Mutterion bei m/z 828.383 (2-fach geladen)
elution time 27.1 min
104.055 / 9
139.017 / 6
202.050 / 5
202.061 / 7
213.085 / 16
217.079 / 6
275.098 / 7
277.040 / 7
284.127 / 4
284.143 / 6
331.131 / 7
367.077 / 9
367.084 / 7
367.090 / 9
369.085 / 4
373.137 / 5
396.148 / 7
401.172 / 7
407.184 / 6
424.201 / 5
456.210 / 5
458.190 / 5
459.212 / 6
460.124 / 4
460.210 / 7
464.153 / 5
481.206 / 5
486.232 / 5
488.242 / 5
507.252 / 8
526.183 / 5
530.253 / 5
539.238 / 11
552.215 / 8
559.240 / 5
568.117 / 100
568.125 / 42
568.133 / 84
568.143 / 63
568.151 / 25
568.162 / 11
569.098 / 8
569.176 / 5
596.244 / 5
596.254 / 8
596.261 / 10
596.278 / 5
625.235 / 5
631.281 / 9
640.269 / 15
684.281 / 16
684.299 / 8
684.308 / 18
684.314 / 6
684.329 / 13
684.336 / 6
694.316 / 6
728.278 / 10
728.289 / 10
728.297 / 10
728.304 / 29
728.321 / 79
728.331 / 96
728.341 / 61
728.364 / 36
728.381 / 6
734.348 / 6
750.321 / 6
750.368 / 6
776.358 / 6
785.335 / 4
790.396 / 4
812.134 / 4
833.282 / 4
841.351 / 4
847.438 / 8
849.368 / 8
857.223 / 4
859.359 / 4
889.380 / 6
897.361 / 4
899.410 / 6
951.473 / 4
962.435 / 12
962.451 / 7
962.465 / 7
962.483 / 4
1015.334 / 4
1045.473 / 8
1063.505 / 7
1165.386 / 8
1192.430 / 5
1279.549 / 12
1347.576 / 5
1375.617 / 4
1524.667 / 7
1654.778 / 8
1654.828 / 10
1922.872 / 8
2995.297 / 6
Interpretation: DPDKTYELTTDNML
Estimated confidence: fairly high
Mods: none; Molecular formula: C70H110N16O28S; Calculated mass: 1654.7396 Da; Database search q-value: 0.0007; Source protein: E3 ubiquitin-protein ligase RNF213 (RNF213, Q63HN8); Order not fixed by the main ion series: D1-P2, D3-K4, T5-E7, T10-D11, N12-M13
Identified fragments: 213.085: b2 | 640.269: b11^2 | 1279.549: b11 | 539.238: b5-H2O | 631.281: b11-H2O^2 | 104.055: Imm-M | 849.368: b7 | 1045.473: b9-H2O | 1524.667: b13 | 1063.505: b9 | 962.451: b8 | 694.316: y6 | 456.210: b4 | 1375.617: b12-H2O | 790.396: y7-NH3

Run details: The sample analysed here came from Homo sapiens. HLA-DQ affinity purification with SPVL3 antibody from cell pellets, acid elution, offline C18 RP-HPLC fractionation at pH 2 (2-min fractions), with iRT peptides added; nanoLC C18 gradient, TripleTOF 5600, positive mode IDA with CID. Sample conditions: run type: fraction series; strain: IHW09063; material: HLA-homozygous B lymphoblastoid cells; medium: RPMI with 15% fetal bovine serum and sodium pyruvate; extract: HLA-DQ-bound peptides (SPVL3 antibody affinity eluate); fraction: RP-HPLC fraction 21. Keep in mind that nobody digested this sample with a protease before measuring it. Which instrument? TripleTOF 5600.